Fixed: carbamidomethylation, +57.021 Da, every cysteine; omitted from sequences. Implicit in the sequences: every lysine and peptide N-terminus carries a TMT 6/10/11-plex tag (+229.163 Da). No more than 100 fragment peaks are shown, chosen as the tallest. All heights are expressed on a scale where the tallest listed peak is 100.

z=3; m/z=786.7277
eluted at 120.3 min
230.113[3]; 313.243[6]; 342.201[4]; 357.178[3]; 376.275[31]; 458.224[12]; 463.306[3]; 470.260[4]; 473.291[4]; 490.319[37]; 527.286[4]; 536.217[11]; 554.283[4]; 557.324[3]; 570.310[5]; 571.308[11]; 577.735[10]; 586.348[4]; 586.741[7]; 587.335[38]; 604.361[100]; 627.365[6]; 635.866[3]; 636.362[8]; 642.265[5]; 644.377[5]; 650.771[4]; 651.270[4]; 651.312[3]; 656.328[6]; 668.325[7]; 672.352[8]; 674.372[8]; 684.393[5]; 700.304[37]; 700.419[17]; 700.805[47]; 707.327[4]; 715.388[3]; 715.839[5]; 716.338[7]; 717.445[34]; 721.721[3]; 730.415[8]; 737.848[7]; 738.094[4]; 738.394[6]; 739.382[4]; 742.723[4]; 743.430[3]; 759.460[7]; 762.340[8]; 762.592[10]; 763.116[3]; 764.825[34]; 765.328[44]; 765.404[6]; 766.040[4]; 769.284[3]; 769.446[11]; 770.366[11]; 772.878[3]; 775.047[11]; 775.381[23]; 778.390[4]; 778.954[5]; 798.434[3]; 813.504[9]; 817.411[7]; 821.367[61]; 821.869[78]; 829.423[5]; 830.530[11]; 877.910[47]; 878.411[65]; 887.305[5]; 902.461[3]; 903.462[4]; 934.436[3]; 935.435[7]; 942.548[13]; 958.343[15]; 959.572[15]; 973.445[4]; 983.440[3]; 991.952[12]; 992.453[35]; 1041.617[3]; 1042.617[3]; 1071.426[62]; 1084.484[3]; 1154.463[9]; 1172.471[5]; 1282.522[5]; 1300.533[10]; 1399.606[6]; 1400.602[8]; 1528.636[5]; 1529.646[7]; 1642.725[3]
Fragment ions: y1 at 376.28, y2 at 490.32, y3 at 604.36, y4 at 717.45, y5 at 830.53, y6 at 959.57, y9^2+ at 644.38, b5 at 887.31, b6 at 958.34, b7 at 1071.43, b8 at 1172.47, b9 at 1300.53, b10 at 1399.61, b11 at 1528.64, y2-NH3 at 473.29, y3-H2O at 586.35, y3-NH3 at 587.34, y4-NH3 at 700.42, y5-NH3 at 813.50, y6-NH3 at 942.55, y7-NH3 at 1041.62, y9-NH3^2+ at 635.87, b7-H3PO4 at 973.45, b8-H2O at 1154.46, b9-H2O at 1282.52, int(VEL) at 342.20, int(QVE) at 357.18, int(TQVE) at 458.22, int(QVEL) at 470.26, y7-NH3 13C at 1042.62, b10 13C at 1400.60, b11 13C at 1529.65
Proposed peptide: EMS(ph)DDAITQVELLNNK, 99%
Error: +0.9 ppm
Explained intensity: 38%
Backbone bonds with an ion: 11 of 15
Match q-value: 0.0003
Source protein: Zinc finger protein, putative (PF3D7_1458600, Q8IKP5)
Location: 878-893
Taxon: Plasmodium falciparum
Precursor neutral mass: 2357.161 Da

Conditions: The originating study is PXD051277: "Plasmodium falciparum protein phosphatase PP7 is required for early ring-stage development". Sample: Plasmodium falciparum 3D7. The digest was prepared with trypsin. Precursors were fragmented using CID; instrument: Orbitrap Eclipse.